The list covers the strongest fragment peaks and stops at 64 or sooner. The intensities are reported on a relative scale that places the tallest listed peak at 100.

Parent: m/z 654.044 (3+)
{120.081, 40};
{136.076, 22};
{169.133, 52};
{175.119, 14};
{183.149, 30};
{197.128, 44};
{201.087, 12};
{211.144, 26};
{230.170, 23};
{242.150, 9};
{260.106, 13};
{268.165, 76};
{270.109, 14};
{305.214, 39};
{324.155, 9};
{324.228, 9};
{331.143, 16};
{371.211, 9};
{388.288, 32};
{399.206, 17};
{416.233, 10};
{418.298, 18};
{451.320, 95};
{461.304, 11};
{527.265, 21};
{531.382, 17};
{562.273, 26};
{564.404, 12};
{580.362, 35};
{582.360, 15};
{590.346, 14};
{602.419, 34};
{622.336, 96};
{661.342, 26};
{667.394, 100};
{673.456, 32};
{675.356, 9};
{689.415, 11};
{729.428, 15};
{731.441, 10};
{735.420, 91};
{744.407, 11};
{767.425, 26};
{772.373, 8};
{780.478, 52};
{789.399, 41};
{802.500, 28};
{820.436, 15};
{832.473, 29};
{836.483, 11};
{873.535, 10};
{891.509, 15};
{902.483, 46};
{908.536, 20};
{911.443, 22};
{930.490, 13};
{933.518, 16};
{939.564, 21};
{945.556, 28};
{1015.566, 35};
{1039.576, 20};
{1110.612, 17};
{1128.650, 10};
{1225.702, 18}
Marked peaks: 175.119: y1, 562.273: y4, 661.342: y5, 789.399: y6, 902.483: y7, 1015.566: y8, 1128.650: y9, 1225.702: y10, 622.336: b3, 735.420: b4, 832.473: b5, 945.556: b6, 772.373: y6-NH3, 324.228: int. IPI, 305.214: tag ion
ID: (+304.21)-TTDIPIIIQVWNSR
Probability: 0.99
PTMs: a TMTpro tag on the N-terminus
Formula: C83[13C]7H147N21[15N]2O25
Theoretical neutral mass: 1959.1114 Da
Matched intensity: 30%
Precursor neutral mass: 1959.110 Da
Residues whose order the peaks leave open: T1-D3, W11-S13
Likely interfering peptide: (+304.21)-LLAAEAEELK(+304.21)PLFMK(+304.21) (4+), giving 451.320: y1, 531.382: b2, 582.360: y2, 602.419: b3, 673.456: b4, 729.428: y3, 802.500: b5, 873.535: b6, 939.564: y5

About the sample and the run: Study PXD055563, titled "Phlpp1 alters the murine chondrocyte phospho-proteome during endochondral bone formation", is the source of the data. The sample was taken from Mus musculus. Recorded for this sample: material: chondrocytes; extract: total protein (unenriched); fraction: 05. Digestion was done with trypsin. Source instrument: Orbitrap Fusion Lumos.